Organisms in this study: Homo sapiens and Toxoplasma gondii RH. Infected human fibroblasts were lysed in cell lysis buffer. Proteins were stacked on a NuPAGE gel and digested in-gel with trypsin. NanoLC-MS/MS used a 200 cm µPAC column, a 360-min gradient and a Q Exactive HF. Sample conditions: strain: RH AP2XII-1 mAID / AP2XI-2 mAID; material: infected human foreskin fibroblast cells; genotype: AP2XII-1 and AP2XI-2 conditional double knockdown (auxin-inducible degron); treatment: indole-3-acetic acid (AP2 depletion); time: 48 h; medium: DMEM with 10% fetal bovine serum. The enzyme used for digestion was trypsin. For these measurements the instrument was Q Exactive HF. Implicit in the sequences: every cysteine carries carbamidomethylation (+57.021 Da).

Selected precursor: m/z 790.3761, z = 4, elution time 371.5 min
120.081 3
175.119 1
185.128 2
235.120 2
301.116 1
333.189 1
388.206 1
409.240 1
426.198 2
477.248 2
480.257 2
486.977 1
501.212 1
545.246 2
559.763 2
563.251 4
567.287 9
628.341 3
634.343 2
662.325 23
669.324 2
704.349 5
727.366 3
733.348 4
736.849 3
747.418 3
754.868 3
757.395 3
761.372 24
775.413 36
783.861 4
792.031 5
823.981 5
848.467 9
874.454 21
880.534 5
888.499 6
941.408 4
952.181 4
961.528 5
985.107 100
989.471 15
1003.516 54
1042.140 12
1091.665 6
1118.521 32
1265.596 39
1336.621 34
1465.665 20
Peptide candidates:
1) HPGGVDVLLDFAGQDATEAFEDIGHSFSAR (0.99)
Error: +0.4 ppm
Matched intensity: 67%
Bonds covered: 19 of 29
Protein: Cytochrome b5 family heme/steroid binding domain-containing protein (BN1205_055350, B9PX54)
Residues: 45-74
Observed mass: 3157.475 Da
Annotated peaks: 120.08 imm. F, 175.12 y1, 235.12 b2, 301.12 int(GQD), 333.19 y3, 388.21 b8(2+), 426.20 int(PGGVD), 480.26 y4, 545.25 b6-H2O, 559.76 y10(2+), 563.25 b6, 567.29 y5, 662.33 b7, 704.35 y6, 733.35 y13(2+), 747.42 a8, 757.40 b8-H2O, 761.37 y7, 775.41 b8, 783.86 y14(2+), 874.45 y8, 888.50 b9, 989.47 y9, 1003.52 b10, 1118.52 y10, 1265.60 y11, 1336.62 y12, 1465.67 y13